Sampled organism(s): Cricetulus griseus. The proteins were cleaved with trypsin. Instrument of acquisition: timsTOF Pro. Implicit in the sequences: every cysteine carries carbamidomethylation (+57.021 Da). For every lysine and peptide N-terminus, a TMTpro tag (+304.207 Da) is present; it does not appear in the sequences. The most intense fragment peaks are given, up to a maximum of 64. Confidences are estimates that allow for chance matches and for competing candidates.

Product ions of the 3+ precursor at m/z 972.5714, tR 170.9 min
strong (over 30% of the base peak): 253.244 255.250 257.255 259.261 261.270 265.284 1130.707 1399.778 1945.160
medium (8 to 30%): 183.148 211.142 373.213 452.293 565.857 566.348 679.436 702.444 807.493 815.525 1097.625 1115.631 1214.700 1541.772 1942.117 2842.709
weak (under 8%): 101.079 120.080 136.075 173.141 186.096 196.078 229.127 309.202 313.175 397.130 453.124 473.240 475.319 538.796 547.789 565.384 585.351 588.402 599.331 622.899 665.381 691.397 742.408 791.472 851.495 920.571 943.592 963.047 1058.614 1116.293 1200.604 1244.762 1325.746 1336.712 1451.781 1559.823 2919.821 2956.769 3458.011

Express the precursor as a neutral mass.
(m/z − 1.00728) × 3 = 2914.692 Da.

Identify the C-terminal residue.
Lysine (K)

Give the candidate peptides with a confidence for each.
1. AVLNLQDGVNACILPLLQIDK (0.99)

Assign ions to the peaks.
1399.778  b11+
1130.707  y7+
1115.631  b8+
815.525  b5+
566.348  y2+
1214.700  b9+
807.493  y4+
679.436  y3+
702.444  b4+
565.857  y7++
1097.625  b8-H2O+
920.571  y5+
943.592  b6+
588.402  b3+
475.319  b2+
1058.614  b7+
851.495  y12++
1559.823  b12+